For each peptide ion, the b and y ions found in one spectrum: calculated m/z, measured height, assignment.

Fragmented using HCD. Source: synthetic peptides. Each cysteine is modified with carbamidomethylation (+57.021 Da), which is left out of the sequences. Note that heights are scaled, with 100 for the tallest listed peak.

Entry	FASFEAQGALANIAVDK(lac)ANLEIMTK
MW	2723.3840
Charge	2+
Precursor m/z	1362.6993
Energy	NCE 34
147.1128 [32] <y1>
219.1128 [35] <b2>
248.1605 [68] <y2>
306.1448 [48] <b3>
379.2010 [82] <y3>
492.2850 [70] <y4>
582.2559 [37] <b5>
621.3276 [56] <y5>
653.2930 [26] <b6>
734.4117 [45] <y6>
848.4546 [63] <y7>
919.4918 [79] <y8>
1119.6078 [51] <y9>
1173.6024 [23] <b22++>
1234.6348 [79] <y10>
1333.7031 [44] <y11>
1404.7402 [100] <y12>
1517.8243 [24] <y13>
1631.8673 [44] <y14>
1702.9044 [37] <y15>
$$$$

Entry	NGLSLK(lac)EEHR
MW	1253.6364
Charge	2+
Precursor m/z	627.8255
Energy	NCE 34
172.0717 [38] <b2>
175.1190 [22] <y1>
285.1557 [26] <b3>
312.1779 [20] <y2>
343.1976 [7] <b6++>
372.1878 [5] <b4>
385.6932 [4] <y5++>
441.2205 [11] <y3>
442.2352 [6] <y6++>
485.2718 [1] <b5>
485.7513 [13] <y7++>
542.2933 [5] <y8++>
570.2631 [25] <y4>
570.8040 [7] <y9++>
770.3792 [47] <y5>
883.4632 [32] <y6>
970.4952 [100] <y7>
1080.5320 [1] <b9>
1083.5793 [7] <y8>
1140.6007 [3] <y9>
$$$$

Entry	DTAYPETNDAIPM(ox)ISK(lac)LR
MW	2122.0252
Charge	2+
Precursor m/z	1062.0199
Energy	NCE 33
175.1190 [20] <y1>
217.0819 [11] <b2>
288.1190 [26] <b3>
288.2030 [4] <y2>
451.1823 [3] <b4>
488.3191 [6] <y3>
575.3511 [14] <y4>
673.3608 [3] <y11++>
688.4352 [5] <y5>
932.5234 [100] <y7>
1007.3953 [1] <b9>
1045.6074 [9] <y8>
1116.6445 [11] <y9>
1231.6715 [7] <y10>
1345.7144 [8] <y11>
1446.7621 [8] <y12>
1575.8047 [3] <y13>
1672.8574 [16] <y14>
$$$$

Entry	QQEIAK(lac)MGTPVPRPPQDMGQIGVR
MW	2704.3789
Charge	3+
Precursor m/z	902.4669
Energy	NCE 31
175.1190 [30] <y1>
257.1244 [21] <b2>
331.2088 [1] <y3>
386.1670 [13] <b3>
444.2929 [2] <y4>
451.2260 [1] <b7++>
499.2511 [6] <b4>
550.7795 [1] <y10++>
570.2882 [10] <b5>
599.3058 [12] <y11++>
629.3729 [2] <y6>
677.3564 [3] <y12++>
725.8828 [31] <y13++>
760.4134 [27] <y7>
770.4043 [5] <b6>
775.4170 [1] <y14++>
823.9434 [48] <y15++>
875.4404 [7] <y8>
902.9780 [100] <y17++>
958.4662 [2] <b8>
968.4982 [56] <y18++>
1003.4990 [1] <y9>
1068.5563 [33] <y19++>
1100.5518 [3] <y10>
1104.0748 [39] <y20++>
1156.5667 [4] <b10>
1160.6168 [13] <y21++>
1197.6045 [6] <y11>
1216.6067 [4] <b22++>
1225.1382 [8] <y22++>
1289.1675 [1] <y23++>
1450.7583 [1] <y13>
$$$$

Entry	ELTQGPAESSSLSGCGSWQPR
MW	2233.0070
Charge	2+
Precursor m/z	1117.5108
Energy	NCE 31
175.1190 [26] <y1>
243.1339 [31] <b2>
272.1717 [90] <y2>
344.1816 [18] <b3>
400.2303 [47] <y3>
472.2402 [4] <b4>
529.2617 [21] <b5>
586.3096 [26] <y4>
673.3416 [14] <y5>
730.3631 [23] <y6>
769.3386 [6] <y14++>
826.3941 [17] <b8>
853.3835 [54] <y16++>
881.8943 [56] <y17++>
890.3937 [29] <y7>
913.4261 [11] <b9>
945.9236 [6] <y18++>
947.4152 [73] <y8>
996.4474 [25] <y19++>
1034.4473 [100] <y9>
1087.4902 [3] <b11>
1147.5312 [29] <y10>
1200.5742 [1] <b12>
1234.5634 [27] <y11>
1321.5953 [36] <y12>
1408.6274 [57] <y13>
1504.6584 [2] <b15>
1537.6699 [25] <y14>
1608.7072 [2] <y15>
1705.7599 [14] <y16>
1762.7814 [21] <y17>
$$$$

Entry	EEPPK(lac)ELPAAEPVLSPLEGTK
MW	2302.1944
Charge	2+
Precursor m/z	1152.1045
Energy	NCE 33
248.1605 [4] <y2>
259.0925 [11] <b2>
305.1819 [18] <y3>
356.1452 [5] <b3>
434.2245 [13] <y4>
644.3614 [67] <y6>
653.3141 [4] <b5>
731.3934 [38] <y7>
782.3567 [9] <b6>
844.4775 [18] <y8>
895.4407 [15] <b7>
974.5355 [5] <y18++>
1023.0619 [97] <y19++>
1040.5986 [51] <y10>
1169.6412 [9] <y11>
1240.6783 [7] <y12>
1408.7682 [100] <y14>
1521.8523 [10] <y15>
1650.8949 [7] <y16>
$$$$

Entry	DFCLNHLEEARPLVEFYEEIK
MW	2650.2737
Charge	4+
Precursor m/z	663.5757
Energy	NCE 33
147.1128 [66] <y1>
260.1969 [64] <y2>
263.1026 [28] <b2>
341.1763 [5] <y5++>
389.2395 [14] <y3>
423.1333 [16] <b3>
479.2318 [6] <y7++>
518.2820 [16] <y4>
668.0142 [29] <y16+++>
681.3454 [27] <y5>
706.0285 [16] <y17+++>
711.8850 [3] <y11++>
743.7232 [23] <y18+++>
747.4036 [50] <y12++>
787.3192 [6] <b6>
797.0667 [100] <y19+++>
798.3854 [7] <b13++>
811.9249 [24] <y13++>
828.4138 [24] <y6>
847.9196 [15] <b14++>
876.4462 [63] <y14++>
912.4409 [12] <b15++>
932.9882 [61] <y15++>
957.4564 [14] <y7>
985.9751 [12] <b16++>
1056.5248 [5] <y8>
1058.5391 [12] <y17++>
1266.6616 [16] <y10>
$$$$

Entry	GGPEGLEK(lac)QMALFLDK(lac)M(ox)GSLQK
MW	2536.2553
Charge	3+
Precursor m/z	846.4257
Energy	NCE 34
115.0502 [5] <b2>
147.1128 [100] <y1>
212.1030 [20] <b3>
275.1714 [19] <y2>
341.1456 [80] <b4>
388.2554 [20] <y3>
398.1670 [20] <b5>
679.3444 [13] <y6>
840.4098 [13] <b8>
929.9664 [11] <b16++>
994.4874 [89] <y8>
1107.5714 [31] <y9>
1254.6399 [25] <y10>
1283.6300 [8] <b12>
$$$$

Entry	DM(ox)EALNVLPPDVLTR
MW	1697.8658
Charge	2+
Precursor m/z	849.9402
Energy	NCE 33
175.1190 [93] <y1>
263.0696 [15] <b2>
392.1122 [14] <b3>
399.2294 [68] <y7++>
463.1493 [33] <b4>
488.3191 [31] <y4>
789.3447 [14] <b7>
797.4516 [100] <y7>
910.5356 [42] <y8>
1123.6470 [22] <y10>
$$$$

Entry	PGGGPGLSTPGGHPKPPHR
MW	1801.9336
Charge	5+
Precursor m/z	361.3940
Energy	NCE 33
155.0815 [11] <b2>
175.1190 [29] <y1>
205.1190 [3] <y3++>
212.1030 [19] <b3>
253.6453 [15] <y4++>
269.1244 [47] <b4>
312.1779 [6] <y2>
360.5334 [7] <y10+++>
366.1772 [6] <b5>
366.2192 [6] <y6++>
409.2306 [22] <y3>
423.1987 [34] <b6>
434.7487 [3] <y7++>
463.2594 [2] <y8++>
491.7701 [12] <y9++>
506.2834 [100] <y4>
536.2827 [3] <b7>
540.2965 [25] <y10++>
634.3784 [6] <y5>
731.4311 [68] <y6>
982.5330 [3] <y9>
$$$$